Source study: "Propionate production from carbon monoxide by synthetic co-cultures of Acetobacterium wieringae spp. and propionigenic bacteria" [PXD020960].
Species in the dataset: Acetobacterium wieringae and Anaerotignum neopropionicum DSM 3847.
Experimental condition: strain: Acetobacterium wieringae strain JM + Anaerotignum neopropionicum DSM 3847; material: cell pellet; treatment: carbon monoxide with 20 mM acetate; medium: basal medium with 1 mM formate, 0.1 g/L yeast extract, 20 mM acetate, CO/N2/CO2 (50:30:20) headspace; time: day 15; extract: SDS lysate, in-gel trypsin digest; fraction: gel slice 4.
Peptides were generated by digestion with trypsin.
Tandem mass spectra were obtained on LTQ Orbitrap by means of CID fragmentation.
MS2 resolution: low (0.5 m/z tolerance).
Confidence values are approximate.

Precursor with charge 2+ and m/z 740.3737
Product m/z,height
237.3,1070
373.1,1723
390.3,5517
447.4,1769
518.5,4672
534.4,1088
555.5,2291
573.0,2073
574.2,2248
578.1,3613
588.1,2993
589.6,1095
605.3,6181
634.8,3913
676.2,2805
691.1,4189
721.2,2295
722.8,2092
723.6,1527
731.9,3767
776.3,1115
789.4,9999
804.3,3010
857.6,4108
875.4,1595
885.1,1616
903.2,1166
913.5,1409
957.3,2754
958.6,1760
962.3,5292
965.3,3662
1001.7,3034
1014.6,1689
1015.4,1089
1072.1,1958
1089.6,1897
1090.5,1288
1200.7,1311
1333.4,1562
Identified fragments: [(789.4, "y8"), (605.3, "y6"), (390.3, "y3"), (962.3, "b9"), (518.5, "y5"), (691.1, "b6"), (857.6, "b8-18"), (578.1, "b5"), (1001.7, "y10"), (804.3, "b7"), (676.2, "y7"), (447.4, "y4"), (373.1, "y3-17"), (875.4, "b8")]
Possible peptides: {"TDFDVILASAGDQK": "99%"}
PTMs: none
Calculated monoisotopic mass: 1478.7253 Da
Precursor mass error: +5.1 ppm
Intensity explained: 53%
Bonds covered: 8 of 13
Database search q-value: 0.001
From protein: Large ribosomal subunit protein bL12 (rplL, A0A1F2PDB3)
Location: 59-72
Neutral mass: 1478.733 Da